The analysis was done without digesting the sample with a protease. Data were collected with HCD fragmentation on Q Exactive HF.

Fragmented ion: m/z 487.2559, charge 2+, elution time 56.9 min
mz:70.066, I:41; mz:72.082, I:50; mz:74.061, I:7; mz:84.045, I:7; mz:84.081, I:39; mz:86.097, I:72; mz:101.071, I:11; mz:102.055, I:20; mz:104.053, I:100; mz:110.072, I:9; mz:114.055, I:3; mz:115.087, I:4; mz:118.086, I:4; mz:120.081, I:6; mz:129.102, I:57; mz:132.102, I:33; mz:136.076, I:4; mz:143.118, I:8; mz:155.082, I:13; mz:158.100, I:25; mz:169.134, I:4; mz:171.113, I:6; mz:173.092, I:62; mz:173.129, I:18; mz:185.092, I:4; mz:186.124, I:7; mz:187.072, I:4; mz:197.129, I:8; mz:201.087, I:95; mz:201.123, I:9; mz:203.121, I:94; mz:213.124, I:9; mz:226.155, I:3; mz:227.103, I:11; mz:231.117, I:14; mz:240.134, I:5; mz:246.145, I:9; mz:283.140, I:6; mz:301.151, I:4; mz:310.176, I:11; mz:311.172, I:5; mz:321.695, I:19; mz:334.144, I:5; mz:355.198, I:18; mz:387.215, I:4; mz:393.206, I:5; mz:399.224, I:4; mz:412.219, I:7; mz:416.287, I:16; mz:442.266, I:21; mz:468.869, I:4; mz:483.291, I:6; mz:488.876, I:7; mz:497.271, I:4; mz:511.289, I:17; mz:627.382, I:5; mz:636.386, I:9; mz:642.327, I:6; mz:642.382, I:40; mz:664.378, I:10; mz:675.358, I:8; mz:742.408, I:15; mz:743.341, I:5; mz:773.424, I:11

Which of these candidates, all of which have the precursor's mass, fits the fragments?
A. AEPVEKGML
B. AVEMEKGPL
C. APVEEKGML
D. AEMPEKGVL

AEMPEKGVL, listed as D. Totals of matched b and y ions: 4 for A, 2 for B, 1 for C and 8 for D.

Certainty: 98%
Peak labels:
immonium M	104.053
b2	201.087
immonium L/I	86.097
a2	173.092
immonium V	72.082
immonium P	70.066
y6	642.382
immonium K-NH3	84.081
y1	132.102
immonium E	102.055
y6^2	321.695
internal-PEK	355.198
internal-PEKGV	511.289
y4	416.287
internal-PE	227.103
y7	773.424
internal-KG	186.124
internal-PEKG	412.219
immonium E-H2O	84.045
b7	743.341
y7^2	387.215